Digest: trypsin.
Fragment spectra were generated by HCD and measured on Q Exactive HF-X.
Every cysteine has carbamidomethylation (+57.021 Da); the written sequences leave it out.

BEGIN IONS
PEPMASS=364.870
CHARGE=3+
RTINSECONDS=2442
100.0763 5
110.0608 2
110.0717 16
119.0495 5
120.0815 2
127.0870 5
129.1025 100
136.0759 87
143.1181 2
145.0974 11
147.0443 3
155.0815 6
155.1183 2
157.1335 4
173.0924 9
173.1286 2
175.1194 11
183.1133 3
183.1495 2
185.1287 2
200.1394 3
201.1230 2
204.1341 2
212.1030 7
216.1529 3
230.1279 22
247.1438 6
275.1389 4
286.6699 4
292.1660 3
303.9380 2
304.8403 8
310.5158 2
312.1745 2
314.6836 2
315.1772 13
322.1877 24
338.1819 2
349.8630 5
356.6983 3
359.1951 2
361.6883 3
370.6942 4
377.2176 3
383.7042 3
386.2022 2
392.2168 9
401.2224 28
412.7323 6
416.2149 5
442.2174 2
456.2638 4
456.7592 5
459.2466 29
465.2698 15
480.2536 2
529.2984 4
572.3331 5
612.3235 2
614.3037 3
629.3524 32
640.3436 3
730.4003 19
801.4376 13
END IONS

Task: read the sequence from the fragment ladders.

The uncharged mass of the precursor at m/z 364.870 (3+) is 1091.588 Da.

Series: y; read from: C-terminus; start: water plus a proton (19.018):
y1 175.1194: +156.1016 = R
y2 322.1877: +147.0683 = F
y3 459.2466: +137.0589 = H
y4 572.3331: +113.0865 = L/I
y5 629.3524: +57.0193 = G
y6 730.4003: +101.0479 = T
y7 801.4376: +71.0373 = A
Remainder from the last y ion to MH+: 291.16 = tentatively K + Y, order unknown

So far the sequence reads {291.16}ATGLHFR, with masses in place of the unread parts. Mass does not tell L from I, so L stands for either.

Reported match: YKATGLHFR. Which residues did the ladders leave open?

Gap 291.16 -> YK (291.158)
Total: 1091.588 Da calculated, 1091.588 Da from the precursor.

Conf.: almost certain, 99%
Peak assignments: 110.07: imm(H), 120.08: imm(F), 136.08: imm(Y), 145.10: internal AT-CO, 155.08: internal AT-H2O, 173.09: internal AT, 175.12: y1, 200.14: internal KA, 230.13: y3++, 275.14: b2-NH3, 286.67: y4++, 292.17: b2, 310.52: y8+++, 315.18: y5++, 322.19: y2, 356.70: y6-H2O++, 359.20: parent-NH3+++, 392.22: y7-H2O++, 401.22: y7++, 442.22: y3-NH3, 456.26: y8-H2O++, 456.76: y8-NH3++, 459.25: y3, 465.27: y8++, 572.33: y4, 612.32: y5-NH3, 629.35: y5, 730.40: y6, 801.44: y7